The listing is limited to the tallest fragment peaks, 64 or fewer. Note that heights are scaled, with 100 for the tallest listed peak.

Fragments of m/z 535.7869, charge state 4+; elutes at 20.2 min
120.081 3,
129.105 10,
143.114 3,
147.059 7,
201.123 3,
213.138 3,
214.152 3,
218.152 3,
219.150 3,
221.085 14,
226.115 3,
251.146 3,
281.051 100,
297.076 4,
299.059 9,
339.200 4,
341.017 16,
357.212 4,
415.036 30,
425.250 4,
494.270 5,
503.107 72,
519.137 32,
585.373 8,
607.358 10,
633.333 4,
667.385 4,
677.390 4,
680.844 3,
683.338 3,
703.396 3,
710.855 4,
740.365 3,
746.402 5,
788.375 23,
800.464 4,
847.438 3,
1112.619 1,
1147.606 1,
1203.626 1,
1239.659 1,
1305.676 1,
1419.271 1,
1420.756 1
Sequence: DKIHIIEFDKIPDQTEAK (very likely, 90%)
Molecular formula: C96H154N24O31; Theoretical neutral mass: 2139.1212 Da; Share of listed intensity explained: 16%; Precursor neutral mass: 2139.118 Da
Interpreted peaks: 218.152 y2 | 788.375 y7 | 710.855 y12++ | 357.212 b3 | 494.270 b4 | 607.358 b5 | 425.250 b7++ | 1239.659 b10 | 201.123 y2-NH3 | 226.115 b2-H2O | 339.200 b3-H2O | 120.081 Imm-F

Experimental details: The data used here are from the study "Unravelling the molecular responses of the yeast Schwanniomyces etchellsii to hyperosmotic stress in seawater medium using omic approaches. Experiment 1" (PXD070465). The sample: organism: Schwanniomyces etchellsii; strain: CECT 11406; material: yeast cells. The proteins were cleaved with trypsin. Instrument | TripleTOF 6600+.